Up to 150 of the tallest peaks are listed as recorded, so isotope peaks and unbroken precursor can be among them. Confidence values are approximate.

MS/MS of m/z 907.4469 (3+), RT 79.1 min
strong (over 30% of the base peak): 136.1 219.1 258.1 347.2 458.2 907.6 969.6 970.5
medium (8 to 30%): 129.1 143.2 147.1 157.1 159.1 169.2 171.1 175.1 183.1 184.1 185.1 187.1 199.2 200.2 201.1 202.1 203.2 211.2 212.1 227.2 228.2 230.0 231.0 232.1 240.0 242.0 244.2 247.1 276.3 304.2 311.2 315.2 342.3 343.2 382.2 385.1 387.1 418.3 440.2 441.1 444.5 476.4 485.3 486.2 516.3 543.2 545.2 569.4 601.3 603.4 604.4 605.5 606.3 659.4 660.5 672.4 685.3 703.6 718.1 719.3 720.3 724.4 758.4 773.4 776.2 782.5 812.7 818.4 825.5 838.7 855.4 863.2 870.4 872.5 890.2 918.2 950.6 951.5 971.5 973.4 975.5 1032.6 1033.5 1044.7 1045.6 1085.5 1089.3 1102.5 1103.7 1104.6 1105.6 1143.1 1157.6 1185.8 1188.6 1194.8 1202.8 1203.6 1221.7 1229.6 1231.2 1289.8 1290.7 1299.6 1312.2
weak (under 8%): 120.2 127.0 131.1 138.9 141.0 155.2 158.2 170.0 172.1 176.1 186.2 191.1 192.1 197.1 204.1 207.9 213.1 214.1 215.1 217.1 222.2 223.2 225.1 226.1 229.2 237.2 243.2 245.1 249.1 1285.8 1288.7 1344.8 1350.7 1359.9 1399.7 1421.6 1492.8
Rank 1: VASVEDVGVGGVDDTTSYPNVAVAAAEK (confidence 99%)
Monoisotopic mass: 2719.3188 Da
Error: +0.0 ppm
Protein match: D-erythrulose-4-phosphate isomerase 2 (derI2, A0R757)
Residues: 30-57
Species: Mycolicibacterium smegmatis
Precursor neutral mass: 2719.319 Da
Ion assignments:
969.6 y10
136.1 imm Y
258.1 b3
347.2 y3
659.4 y7
129.1 y1-H2O
171.1 b2
758.4 y8
418.3 y4
601.3 b6
872.5 y9
276.3 y2
672.4 a7
143.2 a2
951.5 y10-H2O
660.5 y7 iso1
147.1 y1
1299.6 b14

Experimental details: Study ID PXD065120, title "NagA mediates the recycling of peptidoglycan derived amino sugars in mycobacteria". Species: Mycolicibacterium smegmatis. Experimental condition: material: whole cells; medium: Middlebrook 7H9; time: mid-exponential phase (OD600 0.8); genotype: nagA deletion mutant. Digested with trypsin. Recorded on Orbitrap Fusion. Fragment m/z values are accurate only to about 0.5.